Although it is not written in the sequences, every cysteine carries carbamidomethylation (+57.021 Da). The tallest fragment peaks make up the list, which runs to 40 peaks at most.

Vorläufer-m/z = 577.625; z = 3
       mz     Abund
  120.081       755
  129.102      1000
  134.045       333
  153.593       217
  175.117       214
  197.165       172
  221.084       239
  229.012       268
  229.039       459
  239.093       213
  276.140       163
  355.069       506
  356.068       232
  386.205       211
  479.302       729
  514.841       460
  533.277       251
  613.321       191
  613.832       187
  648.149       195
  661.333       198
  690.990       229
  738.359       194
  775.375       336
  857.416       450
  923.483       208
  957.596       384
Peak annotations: 134.045 [y1 +D]; 857.416 [y7]; 386.205 [b4]; 533.277 [b5 +F]; 661.333 [b6 +Q]; 775.375 [b7 +N]; 613.321 [b11^2]; 120.081 [imm. F]
Peptide matches:
1) KDAAFQNVLTHVCLD (confidence 90%)
Mods: only the fixed ones
Elemental formula: C75H119N21O24S
Calculated monoisotopic mass: 1729.8458 Da
From protein: Outer mitochondrial transmembrane helix translocase (ATAD1, Q8NBU5)
Precursor neutral mass: 1729.853 Da

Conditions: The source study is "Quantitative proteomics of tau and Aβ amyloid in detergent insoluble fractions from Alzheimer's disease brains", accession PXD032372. The sample comes from Homo sapiens. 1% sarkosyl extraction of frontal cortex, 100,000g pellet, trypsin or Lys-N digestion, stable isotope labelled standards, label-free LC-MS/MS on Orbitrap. Protein cleavage by Lys-N. Spectra were recorded on Orbitrap Eclipse using HCD fragmentation.